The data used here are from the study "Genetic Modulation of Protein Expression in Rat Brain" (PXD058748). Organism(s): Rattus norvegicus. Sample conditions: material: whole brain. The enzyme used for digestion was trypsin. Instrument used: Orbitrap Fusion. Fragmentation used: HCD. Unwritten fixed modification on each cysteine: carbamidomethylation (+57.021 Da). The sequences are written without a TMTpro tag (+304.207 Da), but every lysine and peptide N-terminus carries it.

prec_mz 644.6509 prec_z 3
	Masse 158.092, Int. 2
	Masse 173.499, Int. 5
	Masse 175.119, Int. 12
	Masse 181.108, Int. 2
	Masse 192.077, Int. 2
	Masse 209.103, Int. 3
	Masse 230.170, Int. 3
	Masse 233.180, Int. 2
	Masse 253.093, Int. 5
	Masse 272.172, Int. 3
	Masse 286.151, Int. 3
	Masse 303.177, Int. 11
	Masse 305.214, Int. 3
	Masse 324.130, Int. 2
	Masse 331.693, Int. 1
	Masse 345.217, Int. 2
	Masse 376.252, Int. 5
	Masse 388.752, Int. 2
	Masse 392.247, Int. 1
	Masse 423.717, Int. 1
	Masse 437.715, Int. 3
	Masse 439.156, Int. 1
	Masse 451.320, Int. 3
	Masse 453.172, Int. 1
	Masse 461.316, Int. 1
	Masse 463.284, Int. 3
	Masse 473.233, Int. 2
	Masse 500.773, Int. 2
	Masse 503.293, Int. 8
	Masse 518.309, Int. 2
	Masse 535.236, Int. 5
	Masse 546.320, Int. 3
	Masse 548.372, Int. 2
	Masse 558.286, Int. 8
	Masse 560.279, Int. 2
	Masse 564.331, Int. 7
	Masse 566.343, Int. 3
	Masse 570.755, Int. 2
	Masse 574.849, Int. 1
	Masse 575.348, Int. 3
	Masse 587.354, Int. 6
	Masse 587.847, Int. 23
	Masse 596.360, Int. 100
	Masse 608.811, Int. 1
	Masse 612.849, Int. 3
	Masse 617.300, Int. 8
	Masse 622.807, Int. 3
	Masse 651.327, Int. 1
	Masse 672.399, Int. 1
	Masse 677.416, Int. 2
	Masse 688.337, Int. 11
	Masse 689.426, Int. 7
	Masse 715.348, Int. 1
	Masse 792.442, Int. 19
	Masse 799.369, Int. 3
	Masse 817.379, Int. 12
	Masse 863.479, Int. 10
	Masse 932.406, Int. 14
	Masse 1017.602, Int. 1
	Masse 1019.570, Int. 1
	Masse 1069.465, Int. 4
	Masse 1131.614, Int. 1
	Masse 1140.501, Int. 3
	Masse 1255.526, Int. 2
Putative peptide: ASTLDAHDEAGGAEQR
Certainty: confident
PTMs: only the fixed ones | Elemental formula: C72[13C]7H127N23[15N]2O31 | Calculated monoisotopic mass: 1930.9305 Da | Mass error: +0.2 ppm | Intensity explained: 47% | Cleavages seen: 14 of 15 | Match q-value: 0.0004 | Taxon: Rattus norvegicus | Stretches of unproven order: A13-E14
Assignments:
- y1, 175.119
- y2, 303.177
- y5, 560.279
- y6, 617.300
- y7, 688.337
- y8, 817.379
- y9, 932.406
- y10, 1069.465
- y10++, 535.236
- y11, 1140.501
- y11++, 570.755
- y12, 1255.526
- b1, 376.252
- b2, 463.284
- b3, 564.331
- b4, 677.416
- b5, 792.442
- b6, 863.479
- b7++, 500.773
- b8++, 558.286
- b9++, 622.807
- b12++, 715.348
- y1-NH3, 158.092
- y2-NH3, 286.151
- y8-H2O, 799.369
- b3-H2O, 546.320
- int(AH-CO), 181.108
- int(AH), 209.103
- int(HD), 253.093
- int(DAH), 324.130
- int(DAHD), 439.156
- int(AHDE), 453.172
- whole tag, 305.214